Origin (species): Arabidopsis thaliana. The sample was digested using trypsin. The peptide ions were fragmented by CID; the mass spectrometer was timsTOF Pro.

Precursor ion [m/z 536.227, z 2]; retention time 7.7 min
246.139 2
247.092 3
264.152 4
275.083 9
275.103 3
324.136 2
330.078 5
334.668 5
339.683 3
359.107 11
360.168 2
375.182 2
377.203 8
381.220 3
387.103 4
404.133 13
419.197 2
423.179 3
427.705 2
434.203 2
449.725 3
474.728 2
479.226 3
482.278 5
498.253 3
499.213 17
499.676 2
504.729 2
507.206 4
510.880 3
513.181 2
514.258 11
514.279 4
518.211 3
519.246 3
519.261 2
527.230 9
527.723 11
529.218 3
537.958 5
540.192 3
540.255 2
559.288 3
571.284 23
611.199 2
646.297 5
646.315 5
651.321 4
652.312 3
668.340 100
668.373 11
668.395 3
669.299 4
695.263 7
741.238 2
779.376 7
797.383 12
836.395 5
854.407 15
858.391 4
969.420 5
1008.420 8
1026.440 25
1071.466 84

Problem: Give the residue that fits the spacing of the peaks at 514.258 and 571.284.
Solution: A difference of 57.026 is observed; it matches glycine (G), residue mass 57.021.

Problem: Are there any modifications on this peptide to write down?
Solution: Yes, this peptide has carbamidomethylation on the N-terminus and carbamidomethylation on C1.

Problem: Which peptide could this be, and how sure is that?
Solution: (+57.02)-C(+57.02)GEPGHMAR
Chance of being right: 90%

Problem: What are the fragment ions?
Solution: 377.203 y3, 514.258 y4, 571.284 y5, 668.340 y6, 334.668 y6^2, 797.383 y7, 854.407 y8, 427.705 y8^2, 275.083 b2, 404.133 b3, 695.263 b6, 360.168 y3-NH3, 651.321 y6-NH3, 779.376 y7-H2O, 836.395 y8-H2O, 419.197 y8-NH3^2, 540.192 b5-H2O, 247.092 a2, 527.230 parent-H2O^2, 527.723 parent-NH3^2

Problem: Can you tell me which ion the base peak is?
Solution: The peak at m/z 668.340 is the ion y6, which here means the last 6 residues (PGHMAR), charge 1+.

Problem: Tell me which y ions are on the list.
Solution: y3, y4, y5, y6, y7 and y8.